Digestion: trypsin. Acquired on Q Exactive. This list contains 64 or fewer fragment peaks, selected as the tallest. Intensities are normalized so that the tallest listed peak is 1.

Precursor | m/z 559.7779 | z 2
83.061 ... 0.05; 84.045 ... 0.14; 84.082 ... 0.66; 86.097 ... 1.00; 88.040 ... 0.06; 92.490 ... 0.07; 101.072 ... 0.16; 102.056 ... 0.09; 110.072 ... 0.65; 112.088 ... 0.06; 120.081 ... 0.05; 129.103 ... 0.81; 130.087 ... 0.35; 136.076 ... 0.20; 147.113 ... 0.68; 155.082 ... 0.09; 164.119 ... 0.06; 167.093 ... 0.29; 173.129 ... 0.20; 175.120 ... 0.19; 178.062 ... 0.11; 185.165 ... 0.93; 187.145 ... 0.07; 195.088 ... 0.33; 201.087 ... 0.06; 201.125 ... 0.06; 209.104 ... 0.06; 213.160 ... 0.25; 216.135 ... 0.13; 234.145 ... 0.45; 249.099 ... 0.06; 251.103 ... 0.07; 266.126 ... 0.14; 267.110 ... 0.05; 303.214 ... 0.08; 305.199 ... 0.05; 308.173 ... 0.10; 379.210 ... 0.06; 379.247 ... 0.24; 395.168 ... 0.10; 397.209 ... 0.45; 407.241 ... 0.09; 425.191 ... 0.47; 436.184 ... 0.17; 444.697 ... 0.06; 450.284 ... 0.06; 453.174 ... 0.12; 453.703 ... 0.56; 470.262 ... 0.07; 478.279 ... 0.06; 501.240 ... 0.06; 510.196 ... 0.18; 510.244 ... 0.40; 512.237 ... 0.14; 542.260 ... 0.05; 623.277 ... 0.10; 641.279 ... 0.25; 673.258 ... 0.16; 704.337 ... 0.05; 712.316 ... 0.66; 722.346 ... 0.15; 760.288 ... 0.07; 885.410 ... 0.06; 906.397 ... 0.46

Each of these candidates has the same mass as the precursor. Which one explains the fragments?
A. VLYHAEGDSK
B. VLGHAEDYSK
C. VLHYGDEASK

B fits best.

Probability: 99%
Ion assignments: y1 +K at 147.113; y2 +S at 234.145; y3 +Y at 397.209; y4 +D at 512.237; y5 +E at 641.279; y6 +A at 712.316; y7(2+) +H at 425.191; y8 +G at 906.397; y8(2+) at 453.703; y9(2+) +L at 510.244; b2 +VL at 213.160; b4 +GH at 407.241; b5 +A at 478.279; b7 +ED at 722.346; b8 +Y at 885.410; y1-H2O at 129.103; y1-NH3 at 130.087; y2-H2O at 216.135; y8-H2O(2+) at 444.697; y9-H2O(2+) at 501.240; b7-H2O at 704.337; a2 at 185.165; a4 at 379.247; a5 at 450.284; internal GH-CO at 167.093; internal GH at 195.088; internal AE at 201.087; internal HA at 209.104; internal YS at 251.103; internal GHA at 266.126; internal LGH at 308.173; internal LGHA at 379.210; internal GHAE at 395.168; internal HAED at 453.174; Imm-E-H2O at 84.045; Imm-K-NH3 at 84.082; Imm-L/I at 86.097; Imm-D at 88.040; Imm-E at 102.056; Imm-H at 110.072; Imm-Y at 136.076